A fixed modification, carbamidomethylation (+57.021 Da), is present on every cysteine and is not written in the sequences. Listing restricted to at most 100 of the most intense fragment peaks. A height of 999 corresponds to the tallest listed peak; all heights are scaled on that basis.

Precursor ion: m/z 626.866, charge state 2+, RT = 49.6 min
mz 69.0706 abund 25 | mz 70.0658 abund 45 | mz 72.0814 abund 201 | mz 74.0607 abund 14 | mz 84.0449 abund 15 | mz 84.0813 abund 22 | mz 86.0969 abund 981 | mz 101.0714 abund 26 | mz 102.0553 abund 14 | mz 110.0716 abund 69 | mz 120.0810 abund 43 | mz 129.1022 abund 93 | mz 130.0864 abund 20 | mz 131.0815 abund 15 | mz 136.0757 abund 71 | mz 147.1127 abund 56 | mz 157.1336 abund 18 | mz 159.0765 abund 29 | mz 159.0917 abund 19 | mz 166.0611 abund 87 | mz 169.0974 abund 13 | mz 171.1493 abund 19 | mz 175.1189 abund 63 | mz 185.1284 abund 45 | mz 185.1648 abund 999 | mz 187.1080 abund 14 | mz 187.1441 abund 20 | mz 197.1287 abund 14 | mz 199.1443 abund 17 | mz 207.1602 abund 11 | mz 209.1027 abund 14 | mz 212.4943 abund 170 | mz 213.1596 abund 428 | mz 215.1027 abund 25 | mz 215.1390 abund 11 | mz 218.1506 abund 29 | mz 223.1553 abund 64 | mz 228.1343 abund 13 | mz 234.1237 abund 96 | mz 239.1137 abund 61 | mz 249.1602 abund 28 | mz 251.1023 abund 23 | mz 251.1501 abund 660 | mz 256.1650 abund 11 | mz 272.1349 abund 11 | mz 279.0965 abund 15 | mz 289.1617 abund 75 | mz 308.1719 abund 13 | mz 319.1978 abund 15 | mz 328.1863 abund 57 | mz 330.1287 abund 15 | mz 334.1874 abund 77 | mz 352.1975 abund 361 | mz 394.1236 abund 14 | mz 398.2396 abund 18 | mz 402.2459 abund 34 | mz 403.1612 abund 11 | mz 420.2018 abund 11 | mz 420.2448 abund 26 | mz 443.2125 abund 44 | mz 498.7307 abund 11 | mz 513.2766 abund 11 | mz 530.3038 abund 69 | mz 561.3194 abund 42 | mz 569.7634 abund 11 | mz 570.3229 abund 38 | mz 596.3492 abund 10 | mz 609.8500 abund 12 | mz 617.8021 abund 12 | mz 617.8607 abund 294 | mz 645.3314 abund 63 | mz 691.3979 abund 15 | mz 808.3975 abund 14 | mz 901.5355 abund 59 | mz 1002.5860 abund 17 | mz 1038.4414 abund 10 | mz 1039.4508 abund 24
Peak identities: 147.11 y1 +K, 218.15 y2 +A, 319.20 y3 +T, 420.24 y4 +T, 691.40 y7 +TGI, 901.54 y9 +PL, 1002.59 y10 +T, 570.32 y11(2+) +H, 251.15 b2 +LH, 352.20 b3 +T, 129.10 y1-H2O, 130.09 y1-NH3, 561.32 y11-H2O(2+), 334.19 b3-H2O, 223.16 a2, 617.86 precursor-H2O(2+), 131.08 internal TG-CO, 159.08 internal TG, 187.14 internal LT-CO, 197.13 internal LT-H2O, 215.14 internal LT, 239.11 internal HT, 70.07 imm(P), 74.06 imm(T), 84.08 imm(K-NH3), 86.10 imm(L/I), 110.07 imm(H)
Plausible peptides: {"LHTPLTGITTAK": "99%"}
Mods: none | Chemical formula: C56H97N15O17 | Monoisotopic mass: 1251.7187 Da | Bonds covered: 8 of 11 | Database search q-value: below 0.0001 | Protein's organism: Cryptococcus neoformans | Residues whose order the peaks leave open: P4-L5, T6-I8

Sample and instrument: This one is from Cryptococcus neoformans VNI. Sample details: strain: clinical isolate 2807 (VNI); material: cytoplasmic protein extract of yeast cells; medium: minimal medium. Protease: trypsin. Mass spectrometer used: Q Exactive HF.